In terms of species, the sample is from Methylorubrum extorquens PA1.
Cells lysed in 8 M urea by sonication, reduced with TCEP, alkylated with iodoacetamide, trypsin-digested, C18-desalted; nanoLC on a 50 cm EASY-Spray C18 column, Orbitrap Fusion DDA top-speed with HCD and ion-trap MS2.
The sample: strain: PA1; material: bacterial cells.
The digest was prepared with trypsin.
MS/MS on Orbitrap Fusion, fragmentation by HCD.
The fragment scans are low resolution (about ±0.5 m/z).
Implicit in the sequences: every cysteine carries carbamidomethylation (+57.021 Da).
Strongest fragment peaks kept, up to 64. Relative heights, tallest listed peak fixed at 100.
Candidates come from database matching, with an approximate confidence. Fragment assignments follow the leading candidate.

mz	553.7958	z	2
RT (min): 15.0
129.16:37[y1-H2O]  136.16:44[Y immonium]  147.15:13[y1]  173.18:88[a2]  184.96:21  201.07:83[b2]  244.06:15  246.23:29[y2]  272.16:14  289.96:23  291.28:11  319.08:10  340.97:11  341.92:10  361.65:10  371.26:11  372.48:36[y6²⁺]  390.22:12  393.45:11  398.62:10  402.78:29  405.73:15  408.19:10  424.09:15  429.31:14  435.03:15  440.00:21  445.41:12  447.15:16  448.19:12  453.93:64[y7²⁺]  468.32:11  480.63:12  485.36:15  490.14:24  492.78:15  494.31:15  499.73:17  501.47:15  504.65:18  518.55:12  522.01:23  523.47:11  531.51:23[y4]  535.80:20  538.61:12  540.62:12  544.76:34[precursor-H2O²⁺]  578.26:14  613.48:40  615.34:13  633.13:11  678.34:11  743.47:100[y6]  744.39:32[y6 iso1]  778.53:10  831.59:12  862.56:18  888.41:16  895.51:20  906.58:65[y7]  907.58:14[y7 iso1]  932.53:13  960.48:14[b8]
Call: TVYPDREVK 0.95
Formula: C49H79N13O16
Calculated mass: 1105.5768 Da
Error: +0.2 ppm
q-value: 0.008
Observed mass: 1105.577 Da
Order not shown by the fragments: T1-V2, P4-D5, R6-E7